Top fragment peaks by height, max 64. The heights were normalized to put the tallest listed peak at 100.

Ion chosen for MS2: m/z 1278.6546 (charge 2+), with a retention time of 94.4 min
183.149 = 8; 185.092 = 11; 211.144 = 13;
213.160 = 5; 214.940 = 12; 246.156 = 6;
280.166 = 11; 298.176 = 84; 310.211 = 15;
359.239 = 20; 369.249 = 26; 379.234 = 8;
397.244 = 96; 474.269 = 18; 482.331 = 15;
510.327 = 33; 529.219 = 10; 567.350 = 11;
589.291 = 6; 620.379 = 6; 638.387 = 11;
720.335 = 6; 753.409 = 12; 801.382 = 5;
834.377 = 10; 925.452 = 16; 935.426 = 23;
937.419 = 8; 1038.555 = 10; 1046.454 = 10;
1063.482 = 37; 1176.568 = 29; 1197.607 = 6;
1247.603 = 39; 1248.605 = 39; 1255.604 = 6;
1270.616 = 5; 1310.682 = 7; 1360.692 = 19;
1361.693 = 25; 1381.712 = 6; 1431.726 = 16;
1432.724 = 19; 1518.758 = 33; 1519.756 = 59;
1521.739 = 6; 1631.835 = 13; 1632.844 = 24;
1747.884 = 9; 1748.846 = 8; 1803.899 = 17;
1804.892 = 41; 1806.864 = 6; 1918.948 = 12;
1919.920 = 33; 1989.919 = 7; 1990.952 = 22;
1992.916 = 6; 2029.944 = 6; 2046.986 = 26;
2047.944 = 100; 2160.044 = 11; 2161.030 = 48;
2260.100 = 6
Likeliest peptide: SPLVIGADGDISALAIQTNMDDLAR, probability 99%
Mods: none | Precursor mass error: +1.8 ppm | Intensity explained: 71% | Cleavages seen: 21 of 24 | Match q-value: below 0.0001 | Source protein: fructose-bisphosphate aldolase (FBA1, D7FPZ7) | Location: 205-229 | Organism: Ectocarpus siliculosus | Observed mass: 2555.295 Da | Residues the ladder does not order: S1-P2, G9-D10, A24-R25
Fragment ions: y2 (246.156) | y3 (359.239) | y4 (474.269) | y5 (589.291) | y6 (720.335) | y7 (834.377) | y8 (935.426) | y9 (1063.482) | y10 (1176.568) | y11 (1247.603) | y12 (1360.692) | y13 (1431.726) | y14 (1518.758) | y15 (1631.835) | y17 (1803.899) | y20 (2046.986) | y21 (2160.044) | b2 (185.092) | b3 (298.176) | b4 (397.244) | b5 (510.327) | b6 (567.350) | b7 (638.387) | b8 (753.409) | b10 (925.452) | b11 (1038.555) | y9-NH3 (1046.454) | y20-NH3 (2029.944) | b3-H2O (280.166) | b4-H2O (379.234) | b7-H2O (620.379) | a4 (369.249) | a5 (482.331) | int(PL-CO) (183.149) | int(PL) (211.144) | int(LV) (213.160) | int(PLV) (310.211) | y11 13C (1248.605) | y12 13C (1361.693) | y13 13C (1432.724) | y14 13C (1519.756) | y15 13C (1632.844)

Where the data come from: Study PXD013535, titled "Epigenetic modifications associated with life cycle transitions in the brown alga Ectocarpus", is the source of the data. Source organism: Ectocarpus siliculosus. Sample details: strain: Ec32; material: histones from isolated nuclei; extract: acid-extracted histones, SDS-PAGE gel band, protease digest. Digestion enzyme: trypsin. MS/MS on Q Exactive HF-X, fragmentation by HCD.